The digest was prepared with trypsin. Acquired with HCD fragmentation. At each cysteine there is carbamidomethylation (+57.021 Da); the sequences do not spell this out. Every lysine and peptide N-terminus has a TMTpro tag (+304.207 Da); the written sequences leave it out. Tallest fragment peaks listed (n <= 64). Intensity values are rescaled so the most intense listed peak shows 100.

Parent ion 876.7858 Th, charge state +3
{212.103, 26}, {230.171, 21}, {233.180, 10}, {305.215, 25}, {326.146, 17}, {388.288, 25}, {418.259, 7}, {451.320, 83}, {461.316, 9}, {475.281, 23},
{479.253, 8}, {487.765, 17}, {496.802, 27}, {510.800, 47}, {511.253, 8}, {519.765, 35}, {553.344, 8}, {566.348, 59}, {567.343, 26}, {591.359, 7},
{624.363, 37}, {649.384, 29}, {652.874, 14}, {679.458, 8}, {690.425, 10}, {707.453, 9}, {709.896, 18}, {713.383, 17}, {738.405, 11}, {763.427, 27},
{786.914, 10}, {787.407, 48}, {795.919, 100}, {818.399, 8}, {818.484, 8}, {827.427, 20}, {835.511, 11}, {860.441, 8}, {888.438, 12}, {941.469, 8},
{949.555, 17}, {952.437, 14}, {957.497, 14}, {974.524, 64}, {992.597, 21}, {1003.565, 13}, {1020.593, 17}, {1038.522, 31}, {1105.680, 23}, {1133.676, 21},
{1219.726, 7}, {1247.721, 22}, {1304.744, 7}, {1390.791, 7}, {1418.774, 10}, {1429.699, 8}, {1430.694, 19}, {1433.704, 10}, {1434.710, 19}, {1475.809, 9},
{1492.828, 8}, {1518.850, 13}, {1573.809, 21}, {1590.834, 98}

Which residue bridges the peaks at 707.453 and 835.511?
Subtraction gives 128.058, which matches the residue mass of glutamine (Q) (128.059).

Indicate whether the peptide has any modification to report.
Yes, the peptide carries oxidation on M16.

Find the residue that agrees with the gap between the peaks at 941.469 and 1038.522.
The gap comes to 97.053. The residue that fits is proline (P), residue mass 97.053.

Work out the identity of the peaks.
y1 +K (451.32); y2 +D (566.35); y3 +M[+15.9949] (713.38); y4 +N (827.43); y5 +N (941.47); y6 +P (1038.52); y6(2+) (519.77); b1 +R (461.32); b3 +FV (707.45); b4 +Q (835.51); b4(2+) (418.26); b5 +N (949.56); b5(2+) (475.28); b6 +A (1020.59); b6(2+) (510.80); b7 +L (1133.68); b7(2+) (567.34); b8 +N (1247.72); b8(2+) (624.36); b9 +G (1304.74); b9(2+) (652.87); b10 +N (1418.77); b10(2+) (709.90); b11 +G (1475.81); b11(2+) (738.41); b12 +D (1590.83); b12(2+) (795.92); y3-CH4SO (649.38); y4-CH4SO (763.43); y6-CH4SO (974.52); y6-CH4SO(2+) (487.77); y6-NH3(2+) (511.25); b2-NH3 (591.36); b3-NH3 (690.43); b4-NH3 (818.48); b6-NH3 (1003.57); b12-NH3 (1573.81); b12-H2O(2+) (786.91); b12-NH3(2+) (787.41); a3 (679.46); a6 (992.60); a7 (1105.68); a8 (1219.73); a10 (1390.79); internal PN (212.10); internal PNN (326.15); tag ion (305.22)

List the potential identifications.
RFVQNALNGNGDPNNM[+15.9949]DK (99%)

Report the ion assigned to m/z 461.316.
The peak at m/z 461.316 is assigned to b1, which represents the first residue (R), charge 1+.